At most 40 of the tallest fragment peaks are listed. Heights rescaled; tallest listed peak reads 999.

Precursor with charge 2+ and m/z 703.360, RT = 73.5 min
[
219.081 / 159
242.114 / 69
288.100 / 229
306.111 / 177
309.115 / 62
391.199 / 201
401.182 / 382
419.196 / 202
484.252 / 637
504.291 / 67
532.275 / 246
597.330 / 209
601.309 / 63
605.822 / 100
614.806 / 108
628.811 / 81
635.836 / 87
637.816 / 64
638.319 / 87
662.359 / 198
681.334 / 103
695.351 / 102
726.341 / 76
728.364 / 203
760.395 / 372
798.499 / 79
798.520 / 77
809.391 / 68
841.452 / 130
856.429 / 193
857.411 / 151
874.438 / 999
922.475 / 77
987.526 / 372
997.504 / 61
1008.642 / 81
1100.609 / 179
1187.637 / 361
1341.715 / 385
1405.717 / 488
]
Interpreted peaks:
  484.252 y(4)
  597.330 y(5)
  760.395 y(6)
  874.438 y(7)
  987.526 y(8)
  1100.609 y(9)
  1187.637 y(10)
  219.081 b(2)
  306.111 b(3)
  419.196 b(4)
  532.275 b(5)
  809.391 b(7)
  922.475 b(8)
  637.816 b(11)^2
  856.429 y(7)-H2O
  857.411 y(7)-NH3
  242.114 b(3)-CH4SO
  288.100 b(3)-H2O
  401.182 b(4)-H2O
  628.811 b(11)-H2O^2
  391.199 a(4)
  1405.717 precursor
  638.319 b(11)^2 iso1
Peptide call: M(ox)ASIINYIHSQL 0.99
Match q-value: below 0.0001 | Protein match: Hypothetical lipoprotein (Fjoh_2192, A5FHU7) | Residues: 91-102 | Taxon: Flavobacterium johnsoniae | Observed mass: 1404.705 Da

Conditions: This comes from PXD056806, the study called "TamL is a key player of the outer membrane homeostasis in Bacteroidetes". Species: Flavobacterium johnsoniae. Sample conditions: medium: CYE medium. Peptides were produced with trypsin as the protease. The data come from timsTOF Pro.